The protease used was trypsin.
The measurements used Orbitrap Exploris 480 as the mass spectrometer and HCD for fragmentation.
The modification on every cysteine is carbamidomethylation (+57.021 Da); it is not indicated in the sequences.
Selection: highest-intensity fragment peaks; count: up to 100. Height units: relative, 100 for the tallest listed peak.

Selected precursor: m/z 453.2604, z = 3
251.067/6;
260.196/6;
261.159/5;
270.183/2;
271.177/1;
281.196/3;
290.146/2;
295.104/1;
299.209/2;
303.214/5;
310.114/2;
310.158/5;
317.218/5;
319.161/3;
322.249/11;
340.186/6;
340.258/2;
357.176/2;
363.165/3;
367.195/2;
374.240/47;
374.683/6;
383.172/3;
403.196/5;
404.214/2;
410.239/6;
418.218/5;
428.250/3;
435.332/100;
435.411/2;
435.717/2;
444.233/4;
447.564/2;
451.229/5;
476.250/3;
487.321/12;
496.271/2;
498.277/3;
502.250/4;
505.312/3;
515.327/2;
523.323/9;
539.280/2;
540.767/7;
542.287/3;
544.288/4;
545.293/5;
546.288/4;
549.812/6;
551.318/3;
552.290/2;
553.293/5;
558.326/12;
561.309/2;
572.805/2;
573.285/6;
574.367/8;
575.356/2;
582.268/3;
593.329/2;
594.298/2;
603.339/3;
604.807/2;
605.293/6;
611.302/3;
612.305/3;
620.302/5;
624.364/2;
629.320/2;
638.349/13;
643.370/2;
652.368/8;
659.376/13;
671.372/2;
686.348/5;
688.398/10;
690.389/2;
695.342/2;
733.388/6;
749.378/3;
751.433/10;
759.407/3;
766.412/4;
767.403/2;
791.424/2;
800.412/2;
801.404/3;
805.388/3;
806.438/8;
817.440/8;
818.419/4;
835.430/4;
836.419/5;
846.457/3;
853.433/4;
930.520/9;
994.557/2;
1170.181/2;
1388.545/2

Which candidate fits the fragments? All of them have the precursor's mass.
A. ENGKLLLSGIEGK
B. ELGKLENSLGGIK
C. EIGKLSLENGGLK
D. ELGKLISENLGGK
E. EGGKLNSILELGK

B

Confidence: 0.99
Marked peaks:
- 260.20: y2
- 299.21: y3-H2O
- 317.22: y3
- 357.18: int. LEN
- 374.24: y4
- 410.24: b4-H2O
- 428.25: b4
- 487.32: y5
- 523.32: b5-H2O
- 549.81: y11-NH3^2+
- 558.33: y11^2+
- 652.37: b6-H2O
- 671.37: y7-NH3
- 688.40: y7
- 766.41: b7-H2O
- 800.41: y8-NH3
- 817.44: y8
- 853.43: b8-H2O
- 930.52: y9